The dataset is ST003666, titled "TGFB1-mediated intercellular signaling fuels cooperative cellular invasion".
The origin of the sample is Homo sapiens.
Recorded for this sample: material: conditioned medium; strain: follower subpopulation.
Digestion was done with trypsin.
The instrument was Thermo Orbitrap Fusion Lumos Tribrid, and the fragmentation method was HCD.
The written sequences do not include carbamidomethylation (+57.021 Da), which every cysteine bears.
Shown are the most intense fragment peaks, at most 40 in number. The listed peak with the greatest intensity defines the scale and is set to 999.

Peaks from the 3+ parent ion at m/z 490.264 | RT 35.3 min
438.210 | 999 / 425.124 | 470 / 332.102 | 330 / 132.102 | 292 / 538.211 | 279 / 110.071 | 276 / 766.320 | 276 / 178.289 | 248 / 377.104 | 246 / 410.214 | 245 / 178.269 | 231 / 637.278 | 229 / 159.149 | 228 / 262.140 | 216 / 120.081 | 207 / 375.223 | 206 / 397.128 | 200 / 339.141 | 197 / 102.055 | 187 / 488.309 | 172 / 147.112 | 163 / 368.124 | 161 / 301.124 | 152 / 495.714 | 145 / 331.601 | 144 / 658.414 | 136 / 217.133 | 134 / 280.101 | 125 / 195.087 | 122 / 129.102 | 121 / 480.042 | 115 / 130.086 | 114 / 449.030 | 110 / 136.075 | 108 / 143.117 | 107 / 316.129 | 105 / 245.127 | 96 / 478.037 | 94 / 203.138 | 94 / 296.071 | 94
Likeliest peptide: HGSGVPFEAVILDK, probability 99%
Mods: none
Share of listed intensity explained: 41%
Backbone bonds with an ion: 8 of 13
Protein match: Calsyntenin-3 (CLSTN3, Q9BQT9)
Observed mass: 1467.770 Da
Fragment ions: 147.11 [y1]; 262.14 [y2]; 375.22 [y3]; 488.31 [y4]; 658.41 [y6]; 195.09 [b2]; 339.14 [b4]; 438.21 [b5]; 129.10 [y1-H2O]; 130.09 [y1-NH3]; 410.21 [a5]; 102.06 [imm. E]; 110.07 [imm. H]; 120.08 [imm. F]